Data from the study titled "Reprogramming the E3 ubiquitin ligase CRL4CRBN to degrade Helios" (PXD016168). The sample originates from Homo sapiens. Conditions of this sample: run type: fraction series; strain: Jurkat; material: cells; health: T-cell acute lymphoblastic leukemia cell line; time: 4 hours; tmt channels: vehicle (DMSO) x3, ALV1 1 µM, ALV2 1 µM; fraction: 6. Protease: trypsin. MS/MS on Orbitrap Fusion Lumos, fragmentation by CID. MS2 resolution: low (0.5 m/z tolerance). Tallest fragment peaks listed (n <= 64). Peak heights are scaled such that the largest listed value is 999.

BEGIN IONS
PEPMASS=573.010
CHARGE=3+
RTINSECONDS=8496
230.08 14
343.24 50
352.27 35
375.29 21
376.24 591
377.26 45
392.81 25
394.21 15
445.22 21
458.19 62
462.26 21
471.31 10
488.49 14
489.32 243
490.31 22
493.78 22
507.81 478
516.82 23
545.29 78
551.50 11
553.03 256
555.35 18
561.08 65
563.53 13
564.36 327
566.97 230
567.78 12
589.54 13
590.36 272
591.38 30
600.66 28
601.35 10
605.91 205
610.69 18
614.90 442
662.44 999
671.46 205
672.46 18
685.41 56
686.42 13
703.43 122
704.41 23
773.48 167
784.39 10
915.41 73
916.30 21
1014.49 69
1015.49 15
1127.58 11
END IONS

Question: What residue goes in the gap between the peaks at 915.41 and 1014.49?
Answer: The difference is 99.08, which corresponds to valine (V), residue mass 99.07.

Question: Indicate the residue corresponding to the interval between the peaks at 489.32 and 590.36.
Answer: That is a gap of 101.04, so it matches threonine (T) (residue mass 101.05).

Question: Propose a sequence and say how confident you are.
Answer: (+229.16)-EELADQVLTLK(+229.16)
Probability: 99%

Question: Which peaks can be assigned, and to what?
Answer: y4++ = 352.27; y1 = 376.24; y1 isotope = 377.26; y5-H2O++ = 392.81; b6++ = 458.19; y2 = 489.32; y2 isotope = 490.31; b7++ = 507.81; b8++ = 564.36; parent-H2O+++ = 566.97; y3 = 590.36; y3 isotope = 591.38; b3 = 601.35; b9-H2O++ = 605.91; b9++ = 614.90; b10-H2O++ = 662.44; b10++ = 671.46; y4-H2O = 685.41; y4-H2O isotope = 686.42; y4 = 703.43; y4 isotope = 704.41; b6 = 915.41; b6 isotope = 916.30; b7 = 1014.49; b7 isotope = 1015.49; b8 = 1127.58

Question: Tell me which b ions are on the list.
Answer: b3, b6, b7, b8, b9 and b10.

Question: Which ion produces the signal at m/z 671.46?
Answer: m/z 671.46 is assigned as b10++, that is, the first 10 residues (EELADQVLTL), charge 2+.

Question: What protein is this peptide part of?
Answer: E3 ubiquitin-protein ligase BRE1A (RNF20, Q5VTR2), residues 782 to 792.